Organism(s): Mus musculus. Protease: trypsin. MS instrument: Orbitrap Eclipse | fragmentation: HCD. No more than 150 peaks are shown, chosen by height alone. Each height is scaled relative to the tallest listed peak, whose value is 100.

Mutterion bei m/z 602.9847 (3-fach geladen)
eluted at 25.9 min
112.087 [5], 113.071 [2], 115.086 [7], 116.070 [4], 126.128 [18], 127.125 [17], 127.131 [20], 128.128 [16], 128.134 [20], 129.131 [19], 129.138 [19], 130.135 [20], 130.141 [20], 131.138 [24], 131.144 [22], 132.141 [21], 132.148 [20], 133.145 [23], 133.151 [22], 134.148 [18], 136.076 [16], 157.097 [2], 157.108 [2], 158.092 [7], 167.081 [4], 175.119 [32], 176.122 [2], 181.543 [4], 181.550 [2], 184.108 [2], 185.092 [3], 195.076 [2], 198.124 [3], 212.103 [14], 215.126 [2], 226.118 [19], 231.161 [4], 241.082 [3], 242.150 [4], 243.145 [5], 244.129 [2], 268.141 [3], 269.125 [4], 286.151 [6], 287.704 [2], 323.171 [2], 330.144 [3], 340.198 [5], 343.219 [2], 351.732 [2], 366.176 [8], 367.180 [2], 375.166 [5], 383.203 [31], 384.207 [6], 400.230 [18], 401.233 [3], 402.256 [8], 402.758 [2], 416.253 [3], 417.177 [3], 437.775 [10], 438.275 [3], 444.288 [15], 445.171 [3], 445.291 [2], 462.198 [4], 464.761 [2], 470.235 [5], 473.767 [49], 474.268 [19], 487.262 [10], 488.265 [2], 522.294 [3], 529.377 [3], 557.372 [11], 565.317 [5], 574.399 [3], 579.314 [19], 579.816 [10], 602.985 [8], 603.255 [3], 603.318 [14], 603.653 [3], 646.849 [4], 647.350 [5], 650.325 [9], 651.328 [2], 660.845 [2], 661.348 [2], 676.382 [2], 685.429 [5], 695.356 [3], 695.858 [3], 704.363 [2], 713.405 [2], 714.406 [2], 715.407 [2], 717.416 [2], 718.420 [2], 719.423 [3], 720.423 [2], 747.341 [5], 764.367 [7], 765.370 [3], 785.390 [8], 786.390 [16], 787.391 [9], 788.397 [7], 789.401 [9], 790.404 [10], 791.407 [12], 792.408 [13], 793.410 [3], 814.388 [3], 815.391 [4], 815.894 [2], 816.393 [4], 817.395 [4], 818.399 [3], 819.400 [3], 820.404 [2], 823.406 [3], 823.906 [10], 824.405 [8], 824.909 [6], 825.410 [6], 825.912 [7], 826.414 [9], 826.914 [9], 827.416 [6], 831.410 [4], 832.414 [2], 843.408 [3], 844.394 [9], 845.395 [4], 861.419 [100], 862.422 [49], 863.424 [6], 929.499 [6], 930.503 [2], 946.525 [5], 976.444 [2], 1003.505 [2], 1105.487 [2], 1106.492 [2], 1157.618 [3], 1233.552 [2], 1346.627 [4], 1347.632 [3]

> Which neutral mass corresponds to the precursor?
M = (m/z − 1.00728) × 3 = 1805.932 Da.

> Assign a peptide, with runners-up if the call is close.
[TMTpro]-RLQEDPNYSPQR
Confidence: confident, 99%

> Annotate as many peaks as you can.
861.419 y(7); 862.422 y(7) iso1; 473.767 b(5)++; 175.119 y(1); 383.203 y(3)-NH3; 131.138 tag reporter; 133.145 tag reporter; 133.151 tag reporter; 131.144 tag reporter; 132.141 tag reporter; 132.148 tag reporter; 130.141 tag reporter; 127.131 tag reporter; 130.135 tag reporter; 128.134 tag reporter; 129.138 tag reporter; 474.268 b(5)++ iso1; 129.131 tag reporter; 579.314 b(7)++; 226.118 internal PQ; 126.128 tag reporter; 400.230 y(3); 134.148 tag reporter; 127.125 tag reporter; 128.128 tag reporter; 136.076 imm Y; 212.103 internal PN; 603.318 p+++ iso1; 557.372 b(2)-NH3; 487.262 y(4); 579.816 b(7)++ iso1; 844.394 y(7)-NH3; 650.325 y(5); 602.985 p+++; 764.367 y(6); 158.092 y(1)-NH3; 286.151 y(2)-NH3; 384.207 y(3)-NH3 iso1; 929.499 b(5)-NH3; 863.424 y(7) iso2; 470.235 y(4)-NH3; 685.429 b(3)-NH3; 112.087 imm R-NH3; 375.166 internal PNY; 946.525 b(5); 747.341 y(6)-NH3; 845.395 y(7)-NH3 iso1; 462.198 internal PNYS; 231.161 b(1)++; 242.150 internal LQ; 167.081 internal SP-H2O; 1346.627 y(11); 843.408 y(7)-H2O; 1157.618 b(7); 522.294 b(6)++; 1347.632 y(11) iso1; 695.356 b(9)-H2O++; 401.233 y(3) iso1; 574.399 b(2); 198.124 internal PQ-CO; 416.253 b(4)++; 603.653 p+++ iso2; 695.858 b(9)-H2O++ iso1; 185.092 internal SP; 765.370 y(6) iso1; 651.328 y(5) iso1; 930.503 b(5)-NH3 iso1; 976.444 y(8); 660.845 b(8)++; 464.761 b(5)-H2O++; 1233.552 y(10); 661.348 b(8)++ iso1; 1105.487 y(9); 1106.492 y(9) iso1; 488.265 y(4) iso1; 343.219 b(3)-NH3++; 287.704 b(2)++; 176.122 y(1) iso1; 704.363 b(9)++; 157.097 internal SP-CO; 157.108 y(1)-H2O; 184.108 internal PN-CO; 351.732 b(3)++

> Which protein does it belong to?
Large proline-rich protein BAG6 (Bag6, Q9Z1R2), residues 1131 to 1142.